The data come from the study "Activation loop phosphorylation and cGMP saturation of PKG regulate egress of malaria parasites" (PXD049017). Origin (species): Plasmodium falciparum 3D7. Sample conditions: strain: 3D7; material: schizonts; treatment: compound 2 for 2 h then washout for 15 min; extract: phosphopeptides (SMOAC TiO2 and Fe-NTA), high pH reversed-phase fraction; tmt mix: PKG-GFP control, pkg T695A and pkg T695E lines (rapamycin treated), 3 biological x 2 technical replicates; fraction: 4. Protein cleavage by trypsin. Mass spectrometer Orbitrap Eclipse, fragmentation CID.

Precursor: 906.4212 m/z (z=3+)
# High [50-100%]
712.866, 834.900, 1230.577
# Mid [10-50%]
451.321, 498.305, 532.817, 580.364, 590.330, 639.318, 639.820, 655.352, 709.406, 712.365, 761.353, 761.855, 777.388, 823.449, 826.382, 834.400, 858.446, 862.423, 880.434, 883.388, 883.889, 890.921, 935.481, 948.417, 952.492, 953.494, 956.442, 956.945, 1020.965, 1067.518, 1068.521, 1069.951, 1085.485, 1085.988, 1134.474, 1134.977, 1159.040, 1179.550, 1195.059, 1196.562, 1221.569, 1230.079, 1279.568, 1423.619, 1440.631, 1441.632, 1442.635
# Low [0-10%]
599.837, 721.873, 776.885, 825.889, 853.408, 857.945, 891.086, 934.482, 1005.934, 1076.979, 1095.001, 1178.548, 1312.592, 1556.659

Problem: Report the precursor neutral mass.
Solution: 2716.242 Da. Working: subtract the proton mass 1.00728 from the m/z, then multiply by 3.

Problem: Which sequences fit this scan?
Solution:
1. (+304.21)-K(+304.21)EES(+79.97)DEDEDENEEK(+304.21) - high, 99%

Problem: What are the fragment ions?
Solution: y1 at 451.321 | b3++ at 498.305 | b4-H3PO4++ at 532.817 | y2 at 580.364 | b5-H3PO4++ at 590.330 | b5++ at 639.318 | b5++ 13C at 639.820 | y3 at 709.406 | b7-H3PO4++ at 712.365 | b7-H3PO4++ 13C at 712.866 | b7++ at 761.353 | b8-H3PO4++ at 776.885 | y4 at 823.449 | b9-H3PO4++ at 834.400 | b9++ at 883.388 | y5-H2O at 934.482 | y5 at 952.492 | y5 13C at 953.494 | y6 at 1067.518 | y6 13C at 1068.521 | y7-H2O at 1178.548 | y7-H2O 13C at 1179.550 | y7 at 1196.562 | y9 at 1440.631 | y9 13C at 1441.632 | y9 13C2 at 1442.635